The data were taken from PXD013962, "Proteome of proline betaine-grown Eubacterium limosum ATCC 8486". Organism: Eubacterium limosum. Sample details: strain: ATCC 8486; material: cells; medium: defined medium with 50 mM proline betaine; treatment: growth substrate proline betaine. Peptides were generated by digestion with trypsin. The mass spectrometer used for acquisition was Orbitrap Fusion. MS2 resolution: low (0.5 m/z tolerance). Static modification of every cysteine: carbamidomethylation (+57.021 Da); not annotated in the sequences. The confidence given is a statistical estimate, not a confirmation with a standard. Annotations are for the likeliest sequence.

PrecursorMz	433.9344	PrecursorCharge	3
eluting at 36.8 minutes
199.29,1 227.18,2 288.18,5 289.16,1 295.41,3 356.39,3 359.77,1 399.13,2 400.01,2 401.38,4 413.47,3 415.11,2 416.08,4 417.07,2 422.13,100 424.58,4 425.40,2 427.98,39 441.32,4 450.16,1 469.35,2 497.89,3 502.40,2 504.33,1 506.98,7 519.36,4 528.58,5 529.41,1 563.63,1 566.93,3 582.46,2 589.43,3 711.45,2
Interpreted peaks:
- 288.18: y(2) +LR
- 401.38: y(3) +I
- 589.43: y(5) +ST
- 295.41: y(5)²⁺
- 227.18: b(2) +LL
- 469.35: b(4) +EL
- 582.46: b(5) +I
- 711.45: b(6) +E
- 506.98: b(9)²⁺ +STI
- 497.89: b(9)-H2O²⁺
- 427.98: parent-H2O³⁺
Leading candidate: LLELIESTILR (prob. 99%)
Modifications: none
Formula: C59H106N14O18
Calculated monoisotopic mass: 1298.7810 Da
Precursor mass error: +0.3 ppm
Matched intensity: 33%
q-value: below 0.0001
Observed mass: 1298.781 Da
Order not fixed by the main ion series: E3-L4, S7-T8, L10-R11